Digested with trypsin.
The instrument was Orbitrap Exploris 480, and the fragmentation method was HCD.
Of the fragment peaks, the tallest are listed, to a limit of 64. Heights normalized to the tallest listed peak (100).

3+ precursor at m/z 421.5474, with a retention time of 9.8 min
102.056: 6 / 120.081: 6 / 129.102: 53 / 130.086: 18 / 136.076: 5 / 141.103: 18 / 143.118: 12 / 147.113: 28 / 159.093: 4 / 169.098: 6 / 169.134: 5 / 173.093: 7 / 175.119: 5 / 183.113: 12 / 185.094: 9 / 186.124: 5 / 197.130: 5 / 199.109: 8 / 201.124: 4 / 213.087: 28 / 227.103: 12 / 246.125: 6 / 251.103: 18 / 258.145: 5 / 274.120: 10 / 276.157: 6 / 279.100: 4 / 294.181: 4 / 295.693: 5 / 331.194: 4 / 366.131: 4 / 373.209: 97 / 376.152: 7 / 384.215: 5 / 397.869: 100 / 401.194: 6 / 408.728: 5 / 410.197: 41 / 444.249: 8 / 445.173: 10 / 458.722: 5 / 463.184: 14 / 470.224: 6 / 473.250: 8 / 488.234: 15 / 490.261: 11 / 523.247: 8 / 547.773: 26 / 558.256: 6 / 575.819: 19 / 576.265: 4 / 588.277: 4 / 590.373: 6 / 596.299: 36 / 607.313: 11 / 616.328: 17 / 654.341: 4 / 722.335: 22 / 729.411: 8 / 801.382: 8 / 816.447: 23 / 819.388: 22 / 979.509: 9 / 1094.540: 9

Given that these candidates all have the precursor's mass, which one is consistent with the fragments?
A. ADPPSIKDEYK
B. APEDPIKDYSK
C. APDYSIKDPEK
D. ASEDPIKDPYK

APDYSIKDPEK, choice C. The counts of b and y ions that match are 4 for A, 6 for B, 14 for C and 2 for D.

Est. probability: 99%
Matched peaks:
mz,ion
397.87,y10³⁺
373.21,y3
129.10,y1-H2O
596.30,y10²⁺
147.11,y1
547.77,y9²⁺
816.45,y7
141.10,a2
130.09,y1-NH3
616.33,y5
488.23,y4
463.18,PDYS internal
490.26,y8²⁺
1094.54,y9
979.51,y8
729.41,y6
444.25,SIKD internal
376.15,PDY internal
102.06,Imm-E
169.10,b2
470.22,y4-H2O
276.16,y2
136.08,Imm-Y
258.15,y2-H2O
408.73,y7²⁺
366.13,DYS internal
576.27,PDYSI internal